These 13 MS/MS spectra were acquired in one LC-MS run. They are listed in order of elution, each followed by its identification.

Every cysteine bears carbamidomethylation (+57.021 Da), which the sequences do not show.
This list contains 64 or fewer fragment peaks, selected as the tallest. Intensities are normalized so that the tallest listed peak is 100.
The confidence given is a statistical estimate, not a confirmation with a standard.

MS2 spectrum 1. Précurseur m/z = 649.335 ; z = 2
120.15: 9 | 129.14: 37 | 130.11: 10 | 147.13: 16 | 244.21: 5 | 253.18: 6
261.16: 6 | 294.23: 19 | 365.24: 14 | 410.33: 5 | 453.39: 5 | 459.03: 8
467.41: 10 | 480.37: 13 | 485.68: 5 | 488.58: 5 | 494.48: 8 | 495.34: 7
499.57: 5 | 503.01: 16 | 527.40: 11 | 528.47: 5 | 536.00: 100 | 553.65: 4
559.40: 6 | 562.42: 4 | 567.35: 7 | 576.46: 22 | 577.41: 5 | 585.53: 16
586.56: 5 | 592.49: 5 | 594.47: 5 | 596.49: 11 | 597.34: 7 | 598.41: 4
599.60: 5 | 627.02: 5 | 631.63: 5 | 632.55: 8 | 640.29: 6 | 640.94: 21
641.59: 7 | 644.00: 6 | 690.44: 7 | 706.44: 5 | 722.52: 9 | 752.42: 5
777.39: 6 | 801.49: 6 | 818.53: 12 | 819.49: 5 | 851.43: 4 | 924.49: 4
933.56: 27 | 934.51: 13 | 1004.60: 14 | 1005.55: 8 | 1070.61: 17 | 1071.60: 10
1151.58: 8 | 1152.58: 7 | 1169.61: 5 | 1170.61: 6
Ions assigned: 147.13 is y1 +K, 294.23 is y2 +F, 576.46 is y5 +PNA, 690.44 is y6 +N, 818.53 is y7 +Q, 1070.61 is y9 +HD, 536.00 is y9^2, 1169.61 is y10 +V, 585.53 is y10^2, 480.37 is b4, 722.52 is b6 +QN, 819.49 is b7 +P, 1004.60 is b9 +NA, 503.01 is b9^2, 1151.58 is b10 +F, 129.14 is y1-H2O, 559.40 is y5-NH3, 365.24 is y3 or b3, 467.41 is y8^2 or b8^2, 933.56 is y8 or b8, 120.15 is imm. F, 577.41 is y5 isotope, 1005.55 is b9 isotope, 1071.60 is y9 isotope
Assignment: KVHDQNPNAFK, 99%
Measured neutral mass: 1296.655 Da

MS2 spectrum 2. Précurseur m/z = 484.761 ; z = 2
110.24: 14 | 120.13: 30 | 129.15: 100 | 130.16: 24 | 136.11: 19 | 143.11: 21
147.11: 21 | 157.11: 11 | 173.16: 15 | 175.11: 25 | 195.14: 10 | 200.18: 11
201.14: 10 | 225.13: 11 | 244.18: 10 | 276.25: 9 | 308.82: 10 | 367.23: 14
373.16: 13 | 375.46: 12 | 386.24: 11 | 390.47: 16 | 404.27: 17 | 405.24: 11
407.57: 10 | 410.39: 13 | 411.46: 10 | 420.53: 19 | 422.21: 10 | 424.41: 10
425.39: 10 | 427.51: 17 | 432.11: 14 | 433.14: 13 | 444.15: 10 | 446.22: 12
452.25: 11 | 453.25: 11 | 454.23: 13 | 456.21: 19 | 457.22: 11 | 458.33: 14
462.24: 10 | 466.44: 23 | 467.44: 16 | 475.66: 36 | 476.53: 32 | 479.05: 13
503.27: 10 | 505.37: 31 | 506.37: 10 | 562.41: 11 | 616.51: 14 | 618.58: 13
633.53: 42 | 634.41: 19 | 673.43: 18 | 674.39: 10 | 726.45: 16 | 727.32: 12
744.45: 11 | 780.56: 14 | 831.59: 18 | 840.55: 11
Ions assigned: 147.11 is y1 +K, 276.25 is y2 +E, 390.47 is y4 +GG, 503.27 is y5 +L, 673.43 is y7 +AV, 744.45 is y8 +A, 831.59 is y9 +S, 225.13 is b2 +HS, 367.23 is b4 +AA, 466.44 is b5 +V, 129.15 is y1-H2O, 475.66 is precursor-H2O^2, 674.39 is y7 isotope
Assignment: HSAAVLGGEK, 99%
Measured neutral mass: 967.507 Da

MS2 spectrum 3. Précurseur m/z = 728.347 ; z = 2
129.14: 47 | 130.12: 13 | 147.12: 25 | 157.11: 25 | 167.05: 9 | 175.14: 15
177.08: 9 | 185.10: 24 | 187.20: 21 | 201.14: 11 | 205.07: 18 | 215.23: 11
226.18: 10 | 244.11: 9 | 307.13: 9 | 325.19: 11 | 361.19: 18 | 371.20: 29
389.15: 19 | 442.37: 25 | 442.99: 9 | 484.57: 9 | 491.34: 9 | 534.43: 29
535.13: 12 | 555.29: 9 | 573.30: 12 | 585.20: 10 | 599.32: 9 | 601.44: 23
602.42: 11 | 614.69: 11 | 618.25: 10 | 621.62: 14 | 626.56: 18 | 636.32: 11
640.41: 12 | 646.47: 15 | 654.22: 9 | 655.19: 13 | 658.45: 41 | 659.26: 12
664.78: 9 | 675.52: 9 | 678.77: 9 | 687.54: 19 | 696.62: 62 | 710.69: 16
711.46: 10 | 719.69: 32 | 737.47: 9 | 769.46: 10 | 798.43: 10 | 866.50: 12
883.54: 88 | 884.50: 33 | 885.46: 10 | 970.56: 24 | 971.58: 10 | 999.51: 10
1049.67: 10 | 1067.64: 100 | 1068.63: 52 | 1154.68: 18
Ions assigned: 147.12 is y1 +K, 601.44 is y6, 658.45 is y7 +G, 883.54 is y9 +PQ, 442.37 is y9^2, 970.56 is y10 +S, 1067.64 is y11 +P, 534.43 is y11^2, 1154.68 is y12 +S, 626.56 is y13^2 +P, 205.07 is b2 +M[+15.9949]G, 389.15 is b4 +PS, 573.30 is b6 +PS, 798.43 is b8 +PQ, 129.14 is y1-H2O, 640.41 is y7-H2O, 769.46 is y8-NH3, 866.50 is y9-NH3, 187.20 is b2-H2O, 371.20 is b4-H2O, 555.29 is b6-H2O, 177.08 is a2, 361.19 is a4, 719.69 is precursor-H2O^2, 602.42 is y6 isotope, 659.26 is y7 isotope, 884.50 is y9 isotope, 971.58 is y10 isotope, 1068.63 is y11 isotope
Assignment: M[+15.9949]GPSPSPQGPGSNVK, 99%
Measured neutral mass: 1454.679 Da

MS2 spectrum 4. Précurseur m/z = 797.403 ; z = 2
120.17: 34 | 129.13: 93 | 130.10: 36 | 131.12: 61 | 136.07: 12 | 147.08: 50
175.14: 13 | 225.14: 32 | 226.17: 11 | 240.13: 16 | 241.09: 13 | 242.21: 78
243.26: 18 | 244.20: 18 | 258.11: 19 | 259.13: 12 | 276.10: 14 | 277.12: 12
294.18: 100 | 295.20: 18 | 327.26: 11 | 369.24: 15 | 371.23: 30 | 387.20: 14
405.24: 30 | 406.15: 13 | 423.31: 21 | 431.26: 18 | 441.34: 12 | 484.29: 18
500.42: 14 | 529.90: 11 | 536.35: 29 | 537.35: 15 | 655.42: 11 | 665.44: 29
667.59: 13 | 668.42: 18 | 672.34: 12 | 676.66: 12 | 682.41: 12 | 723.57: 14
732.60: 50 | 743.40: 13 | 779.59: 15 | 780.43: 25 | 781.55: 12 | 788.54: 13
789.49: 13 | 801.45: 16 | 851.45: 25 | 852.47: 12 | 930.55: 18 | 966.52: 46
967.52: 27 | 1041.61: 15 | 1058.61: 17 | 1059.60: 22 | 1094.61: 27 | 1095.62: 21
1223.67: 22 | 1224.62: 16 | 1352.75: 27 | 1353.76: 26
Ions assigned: 147.08 is y1 +K, 294.18 is y2 +F, 423.31 is y3 +E, 536.35 is y4 +L, 665.44 is y5 +E, 851.45 is y7 +SV, 966.52 is y8 +D, 1094.61 is y9 +K, 1223.67 is y10 +E, 1352.75 is y11 +E, 242.21 is b2 +LQ, 371.23 is b3 +E, 500.42 is b4 +E, 743.40 is b6 +KD, 1058.61 is b9 +SVE, 529.90 is b9^2, 129.13 is y1-H2O, 405.24 is y3-H2O, 225.14 is b2-NH3, 1041.61 is b9-NH3, 788.54 is precursor-H2O^2, 120.17 is imm. F, 852.47 is y7 isotope, 967.52 is y8 isotope, 1095.62 is y9 isotope, 1224.62 is y10 isotope, 1353.76 is y11 isotope
Assignment: LQEEKDSVELEFK, 99%
Measured neutral mass: 1592.791 Da

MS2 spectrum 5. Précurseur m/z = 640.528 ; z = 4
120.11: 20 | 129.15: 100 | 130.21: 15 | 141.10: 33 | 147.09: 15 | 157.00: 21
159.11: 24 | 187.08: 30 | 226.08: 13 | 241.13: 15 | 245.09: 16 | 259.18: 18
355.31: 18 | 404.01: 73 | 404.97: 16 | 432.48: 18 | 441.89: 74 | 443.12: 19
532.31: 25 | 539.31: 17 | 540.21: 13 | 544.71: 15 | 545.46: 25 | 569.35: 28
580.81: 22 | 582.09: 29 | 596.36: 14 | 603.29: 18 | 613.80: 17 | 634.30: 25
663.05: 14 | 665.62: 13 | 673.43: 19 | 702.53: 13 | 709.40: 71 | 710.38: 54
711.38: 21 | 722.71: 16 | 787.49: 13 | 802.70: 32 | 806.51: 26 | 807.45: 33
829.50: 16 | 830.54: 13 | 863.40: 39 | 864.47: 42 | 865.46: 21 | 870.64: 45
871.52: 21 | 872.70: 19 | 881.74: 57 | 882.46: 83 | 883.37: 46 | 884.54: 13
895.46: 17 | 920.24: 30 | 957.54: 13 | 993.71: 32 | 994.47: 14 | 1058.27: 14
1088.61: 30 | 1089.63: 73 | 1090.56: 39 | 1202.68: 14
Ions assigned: 147.09 is y1 +K, 882.46 is y7, 441.89 is y7^2, 569.35 is y10^2 +PSA, 870.64 is y15^2, 580.81 is y15^3, 920.24 is y16^2 +V, 613.80 is y16^3, 993.71 is y17^2 +F, 1058.27 is y18^2 +E, 187.08 is b2 +AD, 129.15 is y1-H2O, 259.18 is y2-NH3, 120.11 is imm. F, 159.11 is imm. W, 883.37 is y7 isotope
Assignment: ADEEEFVSERDDPSAPGHEWEK, 90%
Measured neutral mass: 2558.083 Da

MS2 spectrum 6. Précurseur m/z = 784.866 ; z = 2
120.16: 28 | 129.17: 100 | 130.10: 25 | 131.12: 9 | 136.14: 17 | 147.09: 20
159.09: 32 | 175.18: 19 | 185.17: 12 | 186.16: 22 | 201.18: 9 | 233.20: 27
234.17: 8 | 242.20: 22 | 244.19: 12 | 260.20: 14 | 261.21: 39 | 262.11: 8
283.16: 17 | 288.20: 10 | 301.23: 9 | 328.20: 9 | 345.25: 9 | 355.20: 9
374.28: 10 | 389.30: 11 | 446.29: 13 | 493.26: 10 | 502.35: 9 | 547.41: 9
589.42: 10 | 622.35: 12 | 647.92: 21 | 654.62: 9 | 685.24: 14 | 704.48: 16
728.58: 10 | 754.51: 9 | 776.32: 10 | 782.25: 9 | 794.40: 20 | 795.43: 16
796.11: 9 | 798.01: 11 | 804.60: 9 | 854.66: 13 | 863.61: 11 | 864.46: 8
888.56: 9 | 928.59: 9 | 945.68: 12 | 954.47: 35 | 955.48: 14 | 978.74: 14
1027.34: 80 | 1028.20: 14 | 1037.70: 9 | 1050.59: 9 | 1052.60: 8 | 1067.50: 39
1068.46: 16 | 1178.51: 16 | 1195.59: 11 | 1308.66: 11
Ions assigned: 147.09 is y1 +K, 234.17 is y2 +S, 493.26 is y5 +GDS, 622.35 is y6 +E, 794.40 is y8 +GD, 954.47 is y9 +C, 1067.50 is y10 +L, 1195.59 is y11 +Q, 1308.66 is y12 +L, 728.58 is y13^2 +F, 261.21 is b2 +LF, 374.28 is b3 +L, 502.35 is b4 +Q, 129.17 is y1-H2O, 1178.51 is y11-NH3, 233.20 is a2, 120.16 is imm. F, 955.48 is y9 isotope, 1068.46 is y10 isotope
Assignment: LFLQLCGDEGDSSK, 99%
Measured neutral mass: 1567.717 Da

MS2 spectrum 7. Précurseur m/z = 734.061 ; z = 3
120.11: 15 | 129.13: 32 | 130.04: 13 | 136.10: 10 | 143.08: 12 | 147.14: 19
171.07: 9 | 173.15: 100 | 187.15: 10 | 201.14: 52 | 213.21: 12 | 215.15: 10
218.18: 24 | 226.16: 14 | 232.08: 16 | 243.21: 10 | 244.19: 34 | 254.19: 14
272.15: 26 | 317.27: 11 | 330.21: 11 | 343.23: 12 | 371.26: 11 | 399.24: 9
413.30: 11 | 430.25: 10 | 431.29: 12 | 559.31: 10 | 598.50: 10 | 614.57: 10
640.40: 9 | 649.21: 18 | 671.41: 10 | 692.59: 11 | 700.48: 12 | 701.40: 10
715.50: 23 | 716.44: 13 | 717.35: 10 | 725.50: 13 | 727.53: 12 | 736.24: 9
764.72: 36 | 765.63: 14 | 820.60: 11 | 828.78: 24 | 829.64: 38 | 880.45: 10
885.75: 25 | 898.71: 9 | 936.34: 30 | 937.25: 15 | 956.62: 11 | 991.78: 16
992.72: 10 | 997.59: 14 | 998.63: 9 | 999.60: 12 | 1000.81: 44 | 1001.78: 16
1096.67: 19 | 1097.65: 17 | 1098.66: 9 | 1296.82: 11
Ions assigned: 147.14 is y1 +K, 218.18 is y2 +A, 317.27 is y3 +V, 430.25 is y4 +L, 715.50 is y7 +GVE, 956.62 is y9 +QI, 1296.82 is y12 +PDK, 649.21 is y12^2, 692.59 is y13^2 +S, 736.24 is y14^2 +S, 764.72 is y15^2 +G, 885.75 is y17^2 +LE, 936.34 is y18^2 +T, 1000.81 is y19^2 +E, 201.14 is b2 +SL, 330.21 is b3 +E, 431.29 is b4 +T, 129.13 is y1-H2O, 173.15 is a2, 413.30 is b4-H2O or y4-NH3, 716.44 is y7 isotope
Assignment: SLETLEGSSPDKQIGVELVAK, 99%
Measured neutral mass: 2199.161 Da

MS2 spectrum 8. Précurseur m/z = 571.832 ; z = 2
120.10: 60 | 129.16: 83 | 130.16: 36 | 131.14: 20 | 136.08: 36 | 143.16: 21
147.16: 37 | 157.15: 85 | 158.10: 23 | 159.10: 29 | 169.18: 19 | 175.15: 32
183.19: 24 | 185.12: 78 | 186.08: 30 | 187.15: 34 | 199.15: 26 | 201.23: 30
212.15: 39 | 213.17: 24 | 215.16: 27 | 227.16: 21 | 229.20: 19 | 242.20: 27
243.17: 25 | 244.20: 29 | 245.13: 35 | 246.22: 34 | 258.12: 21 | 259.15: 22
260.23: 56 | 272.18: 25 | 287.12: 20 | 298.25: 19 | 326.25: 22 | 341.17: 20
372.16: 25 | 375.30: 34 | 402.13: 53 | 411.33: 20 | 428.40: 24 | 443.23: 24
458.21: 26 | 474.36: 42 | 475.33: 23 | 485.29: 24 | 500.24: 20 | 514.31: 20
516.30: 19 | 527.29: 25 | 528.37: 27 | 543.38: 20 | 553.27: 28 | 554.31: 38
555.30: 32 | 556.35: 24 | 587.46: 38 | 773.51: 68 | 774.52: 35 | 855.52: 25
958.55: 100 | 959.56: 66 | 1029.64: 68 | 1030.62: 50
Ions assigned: 147.16 is y1 +K, 260.23 is y2 +L, 375.30 is y3 +D, 474.36 is y4 +V, 587.46 is y5 +I, 773.51 is y6 +W, 958.55 is y8 +GQ, 1029.64 is y9 +A, 185.12 is b2 +IA, 242.20 is b3 +G, 129.16 is y1-H2O, 157.15 is a2, 528.37 is a5, 855.52 is a8, 159.10 is imm. W, 774.52 is y6 isotope, 959.56 is y8 isotope, 1030.62 is y9 isotope
Assignment: IAGQWIVDLK, 99%
Measured neutral mass: 1141.649 Da

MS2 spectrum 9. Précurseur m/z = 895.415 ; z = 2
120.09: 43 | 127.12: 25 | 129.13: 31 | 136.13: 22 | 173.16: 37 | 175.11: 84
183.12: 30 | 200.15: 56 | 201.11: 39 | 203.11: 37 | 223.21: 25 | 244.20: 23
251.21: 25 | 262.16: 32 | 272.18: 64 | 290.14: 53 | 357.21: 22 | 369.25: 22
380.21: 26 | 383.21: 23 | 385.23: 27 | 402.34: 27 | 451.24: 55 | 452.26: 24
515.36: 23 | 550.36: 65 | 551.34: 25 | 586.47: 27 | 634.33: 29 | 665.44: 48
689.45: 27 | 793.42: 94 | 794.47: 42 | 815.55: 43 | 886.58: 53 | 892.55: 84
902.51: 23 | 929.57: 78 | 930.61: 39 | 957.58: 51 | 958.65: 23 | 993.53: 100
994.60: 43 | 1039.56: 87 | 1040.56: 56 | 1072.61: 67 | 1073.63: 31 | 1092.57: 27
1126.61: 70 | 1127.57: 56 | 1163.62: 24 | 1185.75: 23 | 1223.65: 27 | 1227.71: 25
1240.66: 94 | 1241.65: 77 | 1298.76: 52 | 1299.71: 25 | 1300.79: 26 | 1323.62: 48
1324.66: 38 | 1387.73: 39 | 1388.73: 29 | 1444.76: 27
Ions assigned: 451.24 is y3 +FER, 550.36 is y4 +V, 665.44 is y5 +D, 793.42 is y6 +Q, 892.55 is y7 +V, 1039.56 is y8 +F, 1126.61 is y9 +S, 1240.66 is y10 +N, 1387.73 is y11 +M[+15.9949], 203.11 is b2 +AM, 290.14 is b3 +S, 272.18 is b3-H2O, 385.23 is b4-H2O, 262.16 is a3, 175.11 is a2 or y1, 1223.65 is y10-NH3 or b11-NH3, 886.58 is precursor-H2O^2, 120.09 is imm. F, 551.34 is y4 isotope, 794.47 is y6 isotope, 1040.56 is y8 isotope, 1127.57 is y9 isotope, 1241.65 is y10 isotope, 1388.73 is y11 isotope
Assignment: AMSIM[+15.9949]NSFVQDVFER, 99%
Measured neutral mass: 1788.815 Da

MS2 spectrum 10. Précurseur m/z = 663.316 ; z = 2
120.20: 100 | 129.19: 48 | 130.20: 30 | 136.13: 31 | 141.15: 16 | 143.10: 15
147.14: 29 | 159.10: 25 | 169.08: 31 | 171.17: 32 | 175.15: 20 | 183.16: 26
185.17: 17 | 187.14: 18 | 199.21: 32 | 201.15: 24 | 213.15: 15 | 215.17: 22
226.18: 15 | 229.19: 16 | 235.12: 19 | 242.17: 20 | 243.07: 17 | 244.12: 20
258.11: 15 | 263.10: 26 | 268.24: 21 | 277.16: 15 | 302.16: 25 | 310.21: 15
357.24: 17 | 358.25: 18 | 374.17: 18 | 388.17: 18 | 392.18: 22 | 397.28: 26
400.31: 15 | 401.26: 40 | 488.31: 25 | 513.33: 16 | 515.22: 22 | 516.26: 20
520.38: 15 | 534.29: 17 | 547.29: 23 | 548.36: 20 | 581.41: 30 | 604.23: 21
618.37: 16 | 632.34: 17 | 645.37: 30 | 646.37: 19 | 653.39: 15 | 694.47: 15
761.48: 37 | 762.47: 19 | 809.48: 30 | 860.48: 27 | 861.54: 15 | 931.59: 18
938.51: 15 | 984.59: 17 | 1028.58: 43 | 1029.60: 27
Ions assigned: 147.14 is y1 +K, 310.21 is y2 +Y, 397.28 is y3 +S, 581.41 is y5 +AL, 694.47 is y6 +I, 809.48 is y7 +D, 938.51 is y8 +E, 388.17 is b3 +[-17.0265]-QEF, 632.34 is b5 +ED, 129.19 is y1-H2O, 213.15 is a2, 120.20 is imm. F, 136.13 is imm. Y
Assignment: [-17.0265]-QEFEDIALSYK, 99%
Measured neutral mass: 1324.617 Da

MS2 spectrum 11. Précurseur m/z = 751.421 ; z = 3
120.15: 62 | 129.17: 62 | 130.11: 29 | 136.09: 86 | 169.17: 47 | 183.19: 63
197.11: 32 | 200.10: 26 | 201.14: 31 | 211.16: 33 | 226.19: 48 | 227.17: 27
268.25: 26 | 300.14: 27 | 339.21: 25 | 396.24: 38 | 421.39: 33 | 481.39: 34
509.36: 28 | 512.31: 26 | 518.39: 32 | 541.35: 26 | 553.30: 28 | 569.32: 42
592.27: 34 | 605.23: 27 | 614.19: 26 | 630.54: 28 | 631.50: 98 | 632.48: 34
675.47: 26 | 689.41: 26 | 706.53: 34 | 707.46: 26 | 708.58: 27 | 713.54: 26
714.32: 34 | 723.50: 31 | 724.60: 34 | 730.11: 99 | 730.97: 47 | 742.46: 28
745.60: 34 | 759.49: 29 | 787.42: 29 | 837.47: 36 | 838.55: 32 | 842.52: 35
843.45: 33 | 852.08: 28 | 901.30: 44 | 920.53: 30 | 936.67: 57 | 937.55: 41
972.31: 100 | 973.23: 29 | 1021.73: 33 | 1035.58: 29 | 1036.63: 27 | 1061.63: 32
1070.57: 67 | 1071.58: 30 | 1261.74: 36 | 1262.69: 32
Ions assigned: 605.23 is y6, 706.53 is y7 +T, 1061.63 is y10 +IKN, 787.42 is y15^2, 901.30 is y17^2 +VE, 936.67 is y18^2 +A, 972.31 is y19^2 +A, 1070.57 is y21^2 +PV, 211.16 is b2 +IP, 129.17 is y1-H2O, 689.41 is y7-NH3, 183.19 is a2, 1021.73 is y20^2 or b10, 745.60 is precursor-H2O^3
Assignment: IPVAAVEVLEAVIKNTGGTNEK, 90%
Measured neutral mass: 2251.241 Da

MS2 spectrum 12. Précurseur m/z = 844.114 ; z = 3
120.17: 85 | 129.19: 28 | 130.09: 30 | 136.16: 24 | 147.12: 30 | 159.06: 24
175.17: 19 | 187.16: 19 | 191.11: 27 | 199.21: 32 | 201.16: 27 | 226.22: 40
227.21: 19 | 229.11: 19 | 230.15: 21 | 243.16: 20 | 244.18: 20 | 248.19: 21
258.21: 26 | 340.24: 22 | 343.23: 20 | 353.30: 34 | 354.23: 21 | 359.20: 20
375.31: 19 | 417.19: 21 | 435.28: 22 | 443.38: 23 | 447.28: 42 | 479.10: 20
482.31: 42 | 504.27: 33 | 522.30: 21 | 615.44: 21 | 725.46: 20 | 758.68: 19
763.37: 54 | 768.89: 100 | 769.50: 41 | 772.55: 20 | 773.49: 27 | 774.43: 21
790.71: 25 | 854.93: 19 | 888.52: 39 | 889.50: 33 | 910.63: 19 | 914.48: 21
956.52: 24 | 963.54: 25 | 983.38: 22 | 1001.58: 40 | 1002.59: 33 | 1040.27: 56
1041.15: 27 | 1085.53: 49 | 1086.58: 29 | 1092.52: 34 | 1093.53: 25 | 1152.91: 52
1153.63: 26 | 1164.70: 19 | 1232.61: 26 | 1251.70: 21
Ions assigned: 147.12 is y1 +K, 375.31 is y3 +LD, 522.30 is y4 +F, 417.19 is y10^3, 790.71 is y13^2 +AIF, 854.93 is y14^2 +E, 983.38 is y16^2 +QQ, 1040.27 is y17^2 +N, 1152.91 is y19^2 +PQ, 768.89 is y19^3, 763.37 is b13^2, 129.19 is y1-H2O, 130.09 is y1-NH3, 773.49 is y6-H2O, 435.28 is b4-NH3, 199.21 is a2, 120.17 is imm. F
Assignment: LLPQNQQEAIFNEVDRLFLDK, 90%
Measured neutral mass: 2529.320 Da

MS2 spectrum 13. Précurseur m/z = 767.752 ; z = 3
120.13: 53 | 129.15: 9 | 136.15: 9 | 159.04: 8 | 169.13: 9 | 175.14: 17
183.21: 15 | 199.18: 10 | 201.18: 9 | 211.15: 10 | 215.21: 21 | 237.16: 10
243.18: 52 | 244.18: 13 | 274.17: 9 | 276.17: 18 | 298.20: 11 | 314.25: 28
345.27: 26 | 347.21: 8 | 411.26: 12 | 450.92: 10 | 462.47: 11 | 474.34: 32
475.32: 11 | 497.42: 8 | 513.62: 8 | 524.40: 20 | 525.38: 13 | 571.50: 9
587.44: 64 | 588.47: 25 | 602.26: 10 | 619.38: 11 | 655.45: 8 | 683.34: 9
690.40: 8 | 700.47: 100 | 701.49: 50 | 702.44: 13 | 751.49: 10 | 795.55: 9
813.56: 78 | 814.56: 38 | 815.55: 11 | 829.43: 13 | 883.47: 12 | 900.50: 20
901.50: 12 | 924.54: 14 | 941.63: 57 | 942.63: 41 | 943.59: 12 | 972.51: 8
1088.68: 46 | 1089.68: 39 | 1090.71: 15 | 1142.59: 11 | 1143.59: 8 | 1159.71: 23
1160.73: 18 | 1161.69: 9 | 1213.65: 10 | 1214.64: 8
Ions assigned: 175.14 is y1 +R, 274.17 is y2 +V, 345.27 is y3 +A, 474.34 is y4 +E, 587.44 is y5 +I, 700.47 is y6 +I, 813.56 is y7 +I, 941.63 is y8 +Q, 1088.68 is y9 +F, 1159.71 is y10 +A, 243.18 is b2 +LE, 314.25 is b3 +A, 411.26 is b4 +P, 524.40 is b5 +I, 900.50 is b9, 1142.59 is b11 +NQ, 1213.65 is b12 +A, 215.21 is a2, 120.13 is imm. F, 475.32 is y4 isotope, 588.47 is y5 isotope, 814.56 is y7 isotope, 901.50 is b9 isotope, 942.63 is y8 isotope, 1089.68 is y9 isotope, 1143.59 is b11 isotope, 1160.73 is y10 isotope, 1214.64 is b12 isotope
Assignment: LEAPISTTSNQAFQIIIEAVR, 99%
Measured neutral mass: 2300.234 Da

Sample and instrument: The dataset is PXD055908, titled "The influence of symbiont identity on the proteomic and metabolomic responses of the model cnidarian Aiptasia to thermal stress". The sample was prepared from Exaiptasia diaphana. Experimental condition: material: host tissue fraction (symbionts removed). Digested with trypsin. Instrument: Orbitrap Fusion Lumos; fragmentation: HCD. Fragment tolerance: 0.5 m/z.